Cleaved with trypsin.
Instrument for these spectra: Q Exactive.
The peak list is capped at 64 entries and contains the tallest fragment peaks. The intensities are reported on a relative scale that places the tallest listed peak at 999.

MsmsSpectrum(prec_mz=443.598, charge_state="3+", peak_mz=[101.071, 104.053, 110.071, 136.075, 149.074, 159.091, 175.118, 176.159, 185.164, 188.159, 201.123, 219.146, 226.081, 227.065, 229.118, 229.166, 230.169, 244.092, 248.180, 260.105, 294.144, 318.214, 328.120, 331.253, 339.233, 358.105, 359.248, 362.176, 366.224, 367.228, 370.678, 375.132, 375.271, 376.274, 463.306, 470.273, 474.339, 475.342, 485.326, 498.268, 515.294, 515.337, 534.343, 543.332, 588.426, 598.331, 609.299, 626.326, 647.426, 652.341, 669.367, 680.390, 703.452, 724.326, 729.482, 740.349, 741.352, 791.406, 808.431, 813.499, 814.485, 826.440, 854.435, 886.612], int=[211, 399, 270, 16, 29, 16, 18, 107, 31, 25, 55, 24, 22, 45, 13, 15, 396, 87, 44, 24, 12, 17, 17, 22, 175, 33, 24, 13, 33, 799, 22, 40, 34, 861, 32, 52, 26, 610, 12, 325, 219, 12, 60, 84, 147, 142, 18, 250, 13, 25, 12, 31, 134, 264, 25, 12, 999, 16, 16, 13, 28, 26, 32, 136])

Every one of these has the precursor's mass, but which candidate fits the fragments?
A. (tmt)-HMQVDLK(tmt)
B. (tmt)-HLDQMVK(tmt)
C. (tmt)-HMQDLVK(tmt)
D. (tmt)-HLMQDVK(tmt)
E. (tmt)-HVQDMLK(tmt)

Choice C, (tmt)-HMQDLVK(tmt). How many b and y ions match? 5 for A, 4 for B, 9 for C, 4 for D and 2 for E.

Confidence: 99%
Peak identities:
101.071  imm. Q
104.053  imm. M
110.071  imm. H
201.123  int(DL-CO)
229.118  int(DL)
230.169  cleaved tag
244.092  int(QD)
260.105  int(MQ)
339.233  a1
359.248  y1-NH3
362.176  b4-H2O^2
367.228  b1
375.132  int(MQD)
376.274  y1
470.273  a2
475.342  y2
498.268  b2
588.426  y3
598.331  a3
609.299  b3-NH3
626.326  b3
703.452  y4
724.326  b4-NH3
741.352  b4
813.499  y5-H2O
814.485  y5-NH3
826.440  a5
854.435  b5